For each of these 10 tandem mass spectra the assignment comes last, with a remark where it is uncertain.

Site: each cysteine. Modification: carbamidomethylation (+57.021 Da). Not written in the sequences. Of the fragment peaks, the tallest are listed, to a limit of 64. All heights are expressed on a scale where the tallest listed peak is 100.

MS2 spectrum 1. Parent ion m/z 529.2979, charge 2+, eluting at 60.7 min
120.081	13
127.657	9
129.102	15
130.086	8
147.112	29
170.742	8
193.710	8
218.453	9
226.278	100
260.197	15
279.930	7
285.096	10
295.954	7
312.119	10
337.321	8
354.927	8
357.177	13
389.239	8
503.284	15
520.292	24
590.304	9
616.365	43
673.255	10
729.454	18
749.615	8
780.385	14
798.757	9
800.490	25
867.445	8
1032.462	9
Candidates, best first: {"QEALLNEIK": "99%"}
Modified residues: none
Backbone bonds with an ion: 7 of 8
Identified fragments: y1-18 at 129.102; y1-17 at 130.086; y1 at 147.112; y2 at 260.197; b3-17 at 312.119; internal-LNE at 357.177; y3 at 389.239; y4 at 503.284; precursor-18^2 at 520.292; y5 at 616.365; y6 at 729.454; b7-18 at 780.385; y7 at 800.490

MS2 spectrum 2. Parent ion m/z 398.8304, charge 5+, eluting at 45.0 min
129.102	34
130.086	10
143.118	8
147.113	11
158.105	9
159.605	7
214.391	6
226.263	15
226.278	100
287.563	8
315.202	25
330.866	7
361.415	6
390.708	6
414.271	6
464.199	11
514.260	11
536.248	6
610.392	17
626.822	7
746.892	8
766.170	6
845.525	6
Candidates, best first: {"IREDLM(ox)EHVIKPVVPAK": "90%"}
Modified residues: oxidation on M6
Backbone bonds with an ion: 6 of 16
Identified fragments: y1-18 at 129.102; y1-17 at 130.086; y1 at 147.113; y3^2 at 158.105; y3 at 315.202; y4 at 414.271; b4 at 514.260; y6 at 610.392; b10^2 at 626.822

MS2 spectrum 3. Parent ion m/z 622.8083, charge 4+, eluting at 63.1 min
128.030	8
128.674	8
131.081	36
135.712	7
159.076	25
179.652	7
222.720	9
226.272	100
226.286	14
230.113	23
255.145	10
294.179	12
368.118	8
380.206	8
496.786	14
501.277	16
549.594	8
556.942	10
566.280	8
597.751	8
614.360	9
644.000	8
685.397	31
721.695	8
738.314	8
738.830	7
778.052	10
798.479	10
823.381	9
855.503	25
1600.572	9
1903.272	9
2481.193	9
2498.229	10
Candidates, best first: {"SAAVDDHMTHVFGQHGLAISAAPR": "90%"}
Modified residues: none
Backbone bonds with an ion: 9 of 23
Identified fragments: a2 at 131.081; b2 at 159.076; b3 at 230.113; y2-17 at 255.145; internal-DDH at 368.118; y10^2 at 496.786; y5 at 501.277; y6 at 614.360; y18^3 at 644.000; y7 at 685.397; y8 at 798.479; y9 at 855.503

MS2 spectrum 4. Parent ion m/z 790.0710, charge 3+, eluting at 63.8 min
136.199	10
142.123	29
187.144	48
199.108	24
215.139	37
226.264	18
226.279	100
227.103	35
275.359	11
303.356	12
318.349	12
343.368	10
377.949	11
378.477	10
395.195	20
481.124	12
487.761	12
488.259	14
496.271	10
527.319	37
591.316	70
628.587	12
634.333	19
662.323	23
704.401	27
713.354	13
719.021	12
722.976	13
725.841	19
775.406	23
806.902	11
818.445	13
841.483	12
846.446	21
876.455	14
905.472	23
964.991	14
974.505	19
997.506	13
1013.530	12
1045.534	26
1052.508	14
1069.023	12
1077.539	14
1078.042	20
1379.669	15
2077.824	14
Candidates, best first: {"ITPEINAHLAQQM(ox)SNLPVM(ox)TK": "90%"}
Modified residues: oxidation on M13 and oxidation on M19
Backbone bonds with an ion: 9 of 20
Identified fragments: a2 at 187.144; b2 at 215.139; y3 at 395.195; y5-64 at 527.319; y5 at 591.316; internal-PEINAH at 662.323; y6 at 704.401; y14-17^2 at 806.902; y7 at 818.445; b8 at 876.455; y8 at 905.472; y19-64^2 at 1045.534; y9 at 1052.508; y19-17^2 at 1069.023; y19^2 at 1077.539; y19^2 iso1 at 1078.042; y12 at 1379.669

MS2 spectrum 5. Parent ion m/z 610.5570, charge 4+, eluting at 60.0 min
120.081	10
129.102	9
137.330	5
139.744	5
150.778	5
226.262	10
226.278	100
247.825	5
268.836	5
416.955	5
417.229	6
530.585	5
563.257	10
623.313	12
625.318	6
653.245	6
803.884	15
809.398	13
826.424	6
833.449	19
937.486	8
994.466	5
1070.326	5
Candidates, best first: {"RYQDFVKPGSANQDPIFTNNK": "90%"}
Modified residues: none
Backbone bonds with an ion: 6 of 20
Identified fragments: Imm-F at 120.081; y1-18 at 129.102; y7^2 at 417.229; b4 at 563.257; y5 at 623.313; b11^2 at 625.318; b14^2 at 803.884; b6 at 809.398; y7 at 833.449; b7 at 937.486

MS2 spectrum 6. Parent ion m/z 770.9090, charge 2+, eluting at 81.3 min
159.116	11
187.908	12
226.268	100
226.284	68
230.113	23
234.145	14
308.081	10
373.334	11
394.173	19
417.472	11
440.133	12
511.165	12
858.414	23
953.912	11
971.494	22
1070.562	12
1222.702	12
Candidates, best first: {"SAALQVLHDVICSK": "90%"}
Modified residues: only the fixed ones
Backbone bonds with an ion: 6 of 13
Identified fragments: b3 at 230.113; y2 at 234.145; y3 at 394.173; y7 at 858.414; y8 at 971.494; y9 at 1070.562

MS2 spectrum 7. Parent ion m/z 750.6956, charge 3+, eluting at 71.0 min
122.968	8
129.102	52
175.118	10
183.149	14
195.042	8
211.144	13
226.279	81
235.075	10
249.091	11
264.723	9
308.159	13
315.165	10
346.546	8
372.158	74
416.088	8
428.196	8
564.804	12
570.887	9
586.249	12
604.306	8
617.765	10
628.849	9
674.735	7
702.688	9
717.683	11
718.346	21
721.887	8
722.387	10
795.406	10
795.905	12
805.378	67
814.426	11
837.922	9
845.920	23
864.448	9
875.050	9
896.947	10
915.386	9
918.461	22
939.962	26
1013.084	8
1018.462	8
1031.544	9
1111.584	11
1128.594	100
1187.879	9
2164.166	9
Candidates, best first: {"(pyro)-QLM(ox)STTM(ox)EGKPLLSNSDNLR": "99%"}
Modified residues: cyclisation to pyroglutamate on the N-terminus, oxidation on M3 and oxidation on M7
Backbone bonds with an ion: 12 of 19
Identified fragments: y1 at 175.118; internal-PL-28 at 183.149; internal-PL at 211.144; internal-M(ox)S at 235.075; internal-TM(ox) at 249.091; b3-64 at 308.159; internal-EGK at 315.165; b3 at 372.158; y10^2 at 564.804; y5 at 604.306; y11^2 at 628.849; y6 at 718.346; y13^2 at 721.887; y13^2 iso1 at 722.387; y14^2 at 795.406; y14^2 iso1 at 795.905; y7 at 805.378; y15^2 at 845.920; y8 at 918.461; y17^2 at 939.962; y9 at 1031.544; y10-17 at 1111.584; y10 at 1128.594

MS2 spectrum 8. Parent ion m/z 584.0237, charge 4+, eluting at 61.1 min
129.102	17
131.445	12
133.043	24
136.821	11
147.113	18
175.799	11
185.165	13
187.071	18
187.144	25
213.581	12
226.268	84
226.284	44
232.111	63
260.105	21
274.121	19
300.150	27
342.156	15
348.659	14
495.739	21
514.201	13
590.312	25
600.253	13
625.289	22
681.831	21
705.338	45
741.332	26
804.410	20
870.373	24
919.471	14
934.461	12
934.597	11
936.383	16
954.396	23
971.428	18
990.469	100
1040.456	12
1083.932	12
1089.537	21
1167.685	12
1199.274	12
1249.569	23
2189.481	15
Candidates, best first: {"GFHGDLNETICVGEVDEEGKK": "99%"}
Modified residues: only the fixed ones
Backbone bonds with an ion: 12 of 20
Identified fragments: y1-18 at 129.102; Imm-C(cam) at 133.043; y1 at 147.113; internal-GE at 187.071; internal-CV-28 at 232.111; internal-CV at 260.105; internal-IC at 274.121; b3 at 342.156; y9^2 at 495.739; b5 at 514.201; y5 at 590.312; y11^2 at 625.289; y12^2 at 681.831; y6 at 705.338; b7 at 741.332; y7 at 804.410; b8 at 870.373; b9-17 at 954.396; b9 at 971.428; y9 at 990.469; y10 at 1089.537; y11 at 1249.569

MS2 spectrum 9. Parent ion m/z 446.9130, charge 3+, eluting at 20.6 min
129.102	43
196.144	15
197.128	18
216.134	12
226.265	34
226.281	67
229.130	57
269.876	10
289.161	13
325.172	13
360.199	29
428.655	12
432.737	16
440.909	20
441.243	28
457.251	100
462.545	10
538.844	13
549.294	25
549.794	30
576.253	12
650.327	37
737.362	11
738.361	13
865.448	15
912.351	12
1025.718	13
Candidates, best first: {"QLGRPDSKPAGGR": "90%"}
Modified residues: none
Backbone bonds with an ion: 4 of 12
Identified fragments: internal-SK at 216.134; y5^2 at 229.130; y3 at 289.161; b6-18^2 at 325.172; y4 at 360.199; b8-18^2 at 432.737; precursor-18^3 at 440.909; precursor-18^3 iso1 at 441.243; y5 at 457.251; y11^2 at 549.294; y11^2 iso1 at 549.794; b6-17 at 650.327; b7-17 at 737.362; b8-17 at 865.448

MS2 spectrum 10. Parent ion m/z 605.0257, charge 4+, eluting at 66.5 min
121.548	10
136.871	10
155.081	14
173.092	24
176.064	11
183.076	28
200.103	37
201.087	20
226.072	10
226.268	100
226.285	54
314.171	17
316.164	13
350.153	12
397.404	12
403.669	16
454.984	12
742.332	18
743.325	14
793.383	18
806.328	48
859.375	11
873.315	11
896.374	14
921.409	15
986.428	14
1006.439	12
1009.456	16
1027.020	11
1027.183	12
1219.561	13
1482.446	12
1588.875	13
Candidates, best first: {"AQAELLNWHGSGM(ox)SIMEM(ox)SHR": "75%", "AQAELLNWHGSGM(ox)SIM(ox)EMSHR": "15%"}
Identified fragments (best match): b2-17 at 183.076; b2 at 200.103; internal-AEL at 314.171; y6^2 at 403.669; y6-64 at 742.332; y6 at 806.328; y15^2 at 896.374; y8 at 1006.439; y17^2 at 1009.456

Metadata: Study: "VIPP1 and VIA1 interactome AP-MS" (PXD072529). The study's record names Synechocystis sp. PCC 6803 and Chlamydomonas reinhardtii. The study identifies interaction partners of the chloroplast protein VIA1 and the thylakoid remodelling factor VIPP1, using FLAG and anti-VIPP1 co-immunoprecipitation with mass spectrometry in Chlamydomonas reinhardtii under standard and high light, in wild type and via1 backgrounds, with bead-only or untagged controls. A FLAG IP of a tagged VIA1 ortholog in Synechocystis sp. PCC 6803 tests conservation. The proteins were cleaved with trypsin. Which fragmentation method? HCD.